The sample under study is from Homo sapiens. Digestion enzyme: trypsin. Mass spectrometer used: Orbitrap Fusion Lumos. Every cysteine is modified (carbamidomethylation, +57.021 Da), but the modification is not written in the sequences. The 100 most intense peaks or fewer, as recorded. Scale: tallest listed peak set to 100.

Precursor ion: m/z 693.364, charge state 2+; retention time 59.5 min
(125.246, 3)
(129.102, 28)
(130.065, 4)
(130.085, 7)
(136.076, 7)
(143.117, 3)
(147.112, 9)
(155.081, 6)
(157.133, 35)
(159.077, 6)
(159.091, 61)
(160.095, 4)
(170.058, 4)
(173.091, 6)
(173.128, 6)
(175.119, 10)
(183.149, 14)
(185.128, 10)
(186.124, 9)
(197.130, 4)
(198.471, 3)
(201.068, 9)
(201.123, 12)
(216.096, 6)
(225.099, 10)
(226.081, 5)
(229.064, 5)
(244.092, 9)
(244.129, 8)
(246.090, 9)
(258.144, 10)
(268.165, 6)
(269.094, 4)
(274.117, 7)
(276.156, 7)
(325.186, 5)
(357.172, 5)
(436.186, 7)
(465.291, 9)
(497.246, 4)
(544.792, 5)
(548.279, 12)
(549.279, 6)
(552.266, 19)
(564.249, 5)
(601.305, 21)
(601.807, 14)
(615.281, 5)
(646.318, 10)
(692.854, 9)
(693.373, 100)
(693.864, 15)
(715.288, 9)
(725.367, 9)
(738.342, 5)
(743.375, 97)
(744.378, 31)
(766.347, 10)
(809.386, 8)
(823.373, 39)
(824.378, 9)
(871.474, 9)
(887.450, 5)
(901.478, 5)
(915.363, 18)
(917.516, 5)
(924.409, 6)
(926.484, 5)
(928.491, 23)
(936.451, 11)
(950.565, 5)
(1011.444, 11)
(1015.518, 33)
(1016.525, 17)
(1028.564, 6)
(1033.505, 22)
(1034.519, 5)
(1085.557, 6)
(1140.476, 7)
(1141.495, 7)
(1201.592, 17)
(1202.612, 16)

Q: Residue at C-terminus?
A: Lysine [K].

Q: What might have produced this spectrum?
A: AIWSGKPPICEK (99%)

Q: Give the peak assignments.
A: 129.102 y1-H2O, 130.085 y1-NH3, 147.112 y1, 157.133 a2, 159.091 imm W, 160.095 imm W isotope, 185.128 b2, 186.124 int. GK, 258.144 y2-H2O, 274.117 int. WS, 276.156 y2, 436.186 y3, 497.246 b5-H2O, 601.305 y10++, 601.807 y10++ isotope, 646.318 y5, 725.367 y6-H2O, 743.375 y6, 744.378 y6 isotope, 871.474 y7, 928.491 y8, 1015.518 y9, 1016.525 y9 isotope, 1201.592 y10

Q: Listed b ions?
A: b2.

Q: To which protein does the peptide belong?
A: Membrane cofactor protein (CD46, P15529), residues 148 to 159.

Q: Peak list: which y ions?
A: y1, y2, y3, y5, y6, y7, y8, y9 and y10.